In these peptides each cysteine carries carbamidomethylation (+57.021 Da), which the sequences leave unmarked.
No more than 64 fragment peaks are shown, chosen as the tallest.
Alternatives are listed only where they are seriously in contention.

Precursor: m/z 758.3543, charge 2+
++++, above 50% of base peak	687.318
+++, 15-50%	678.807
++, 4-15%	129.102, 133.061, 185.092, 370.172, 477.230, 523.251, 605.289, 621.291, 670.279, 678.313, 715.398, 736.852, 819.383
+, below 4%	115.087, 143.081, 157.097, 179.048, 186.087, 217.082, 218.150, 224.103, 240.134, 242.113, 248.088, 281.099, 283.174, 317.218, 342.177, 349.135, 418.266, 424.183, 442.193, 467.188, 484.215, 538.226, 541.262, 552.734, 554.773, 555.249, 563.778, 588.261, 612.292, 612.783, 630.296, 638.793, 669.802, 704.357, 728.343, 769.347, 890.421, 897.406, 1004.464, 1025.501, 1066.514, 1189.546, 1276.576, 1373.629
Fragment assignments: a(1) (115.087); y(1) (133.061); b(1) (143.081); internal PS-CO (157.097); internal PS (185.092); internal GQ (186.087); internal TD (217.082); internal PSG-H2O (224.103); b(2) (240.134); internal PSG (242.113); y(2) (248.088); y(3) (349.135); internal PSGQ (370.172); y(4) (477.230); internal PSGQN (484.215); internal PSGQNA (555.249); y(5)-NH3 (588.261); y(5) (605.289); y(12) 2+ (638.793); y(13)-H2O 2+ (678.313); y(13)-NH3 2+ (678.807); y(13) 2+ (687.318); y(6) (704.357); y(7) (819.383); y(8) (890.421); y(9) (1004.464); y(11) (1189.546); y(12) (1276.576); y(13) (1373.629)
Assignment: (+43.01)-VPSGQNADVQKTDN 0.99
Mods: carbamylation on the N-terminus | Elemental formula: C60H98N20O26 | Theoretical neutral mass: 1514.6961 Da | Mass error: -1.4 ppm | Cleavages seen: 12 of 13 | Protein's organism: Homo sapiens | Neutral mass: 1514.694 Da | Stretches of unproven order: G4-Q5

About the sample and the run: Species: Homo sapiens. Precursors were fragmented using HCD.